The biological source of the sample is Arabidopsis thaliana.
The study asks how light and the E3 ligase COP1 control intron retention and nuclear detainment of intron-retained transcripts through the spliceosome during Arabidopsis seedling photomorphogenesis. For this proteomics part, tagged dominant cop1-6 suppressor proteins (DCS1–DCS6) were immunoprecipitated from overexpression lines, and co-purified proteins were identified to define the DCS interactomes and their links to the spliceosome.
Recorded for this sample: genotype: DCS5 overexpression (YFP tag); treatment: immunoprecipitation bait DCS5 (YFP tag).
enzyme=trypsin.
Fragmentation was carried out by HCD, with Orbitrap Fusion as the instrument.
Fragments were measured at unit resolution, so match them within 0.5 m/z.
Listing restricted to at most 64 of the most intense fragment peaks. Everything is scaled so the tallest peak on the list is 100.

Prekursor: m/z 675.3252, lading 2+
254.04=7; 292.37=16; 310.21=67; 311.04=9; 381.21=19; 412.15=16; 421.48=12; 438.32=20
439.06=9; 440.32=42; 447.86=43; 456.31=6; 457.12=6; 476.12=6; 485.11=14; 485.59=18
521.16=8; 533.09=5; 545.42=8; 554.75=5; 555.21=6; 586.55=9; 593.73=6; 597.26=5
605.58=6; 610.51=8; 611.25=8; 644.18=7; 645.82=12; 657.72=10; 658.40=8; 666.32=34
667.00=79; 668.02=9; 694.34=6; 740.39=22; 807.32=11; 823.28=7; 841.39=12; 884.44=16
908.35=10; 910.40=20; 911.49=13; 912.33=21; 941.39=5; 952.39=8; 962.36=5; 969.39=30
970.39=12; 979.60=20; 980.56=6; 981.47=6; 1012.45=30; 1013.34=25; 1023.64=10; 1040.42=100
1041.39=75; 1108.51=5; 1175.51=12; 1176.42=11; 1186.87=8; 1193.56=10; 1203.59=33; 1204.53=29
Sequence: RPADGNETAGAYK
Conf.: 99%
PTMs: none; Chemical formula: C56H88N18O21; Calculated mass: 1348.6371 Da; Matched intensity: 58%; Measured neutral mass: 1348.636 Da; Termini: one end was not made by the enzyme; Residues whose order the peaks leave open: A3-D4, G5-N6
What each peak is:
m/z 1040.42: b11
m/z 1041.39: b11 iso1
m/z 310.21: y2
m/z 440.32: b4
m/z 666.32: prec-H2O++
m/z 1203.59: b12
m/z 969.39: b10
m/z 1204.53: b12 iso1
m/z 740.39: b7
m/z 912.33: b9
m/z 438.32: y4
m/z 910.40: y9
m/z 381.21: y3
m/z 884.44: a9
m/z 412.15: a4
m/z 911.49: y9 iso1
m/z 1175.51: y12-H2O or a12
m/z 970.39: b10 iso1
m/z 841.39: b8
m/z 1193.56: y12
m/z 611.25: b6
m/z 610.51: y6
m/z 952.39: b10-NH3
m/z 254.04: b2
m/z 823.28: b8-H2O
m/z 941.39: a10
m/z 597.26: y12++